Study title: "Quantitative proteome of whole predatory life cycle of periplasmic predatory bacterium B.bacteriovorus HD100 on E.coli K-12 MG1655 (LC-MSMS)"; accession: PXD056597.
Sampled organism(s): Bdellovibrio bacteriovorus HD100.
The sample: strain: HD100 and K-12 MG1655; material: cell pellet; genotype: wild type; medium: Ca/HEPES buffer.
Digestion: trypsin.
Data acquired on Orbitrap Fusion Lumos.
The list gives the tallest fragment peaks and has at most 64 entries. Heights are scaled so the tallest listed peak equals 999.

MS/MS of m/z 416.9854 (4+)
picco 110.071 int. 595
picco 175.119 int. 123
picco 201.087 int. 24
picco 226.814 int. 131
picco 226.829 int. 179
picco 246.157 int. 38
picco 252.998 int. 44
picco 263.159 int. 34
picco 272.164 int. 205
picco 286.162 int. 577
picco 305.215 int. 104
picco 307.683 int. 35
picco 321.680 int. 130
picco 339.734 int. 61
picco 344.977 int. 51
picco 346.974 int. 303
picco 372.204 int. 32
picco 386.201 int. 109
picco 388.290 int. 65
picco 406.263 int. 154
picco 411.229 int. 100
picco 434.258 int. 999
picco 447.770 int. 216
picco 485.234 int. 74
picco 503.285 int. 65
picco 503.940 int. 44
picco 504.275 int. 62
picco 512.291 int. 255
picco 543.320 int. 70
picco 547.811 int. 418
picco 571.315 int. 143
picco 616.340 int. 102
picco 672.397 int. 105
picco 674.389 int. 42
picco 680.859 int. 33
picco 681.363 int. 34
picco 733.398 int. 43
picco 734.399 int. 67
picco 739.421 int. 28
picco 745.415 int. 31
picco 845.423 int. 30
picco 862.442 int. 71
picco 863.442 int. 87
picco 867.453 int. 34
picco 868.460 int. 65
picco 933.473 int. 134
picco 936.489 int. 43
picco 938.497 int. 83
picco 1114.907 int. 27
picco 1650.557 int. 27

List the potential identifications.
[TMTpro]-EHAESEAK[TMTpro]R
Match probability: 0.98

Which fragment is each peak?
175.119 [y1] | 339.734 [y3(2+)] | 447.770 [y5(2+)] | 512.291 [y6(2+)] | 547.811 [y7(2+)] | 616.340 [y8(2+)] | 411.229 [y8(3+)] | 434.258 [b1] | 571.315 [b2] | 286.162 [b2(2+)] | 321.680 [b3(2+)] | 386.201 [b4(2+)] | 503.285 [y6-18(2+)] | 485.234 [b6-18(2+)] | 406.263 [a1] | 543.320 [a2] | 201.087 [internal AE] | 110.071 [imm. H] | 305.215 [whole tag]

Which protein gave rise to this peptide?
Ribonuclease Y 2 (rny2, Q6ML54), residues 186 to 194.

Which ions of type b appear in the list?
b1, b2, b3 and b4.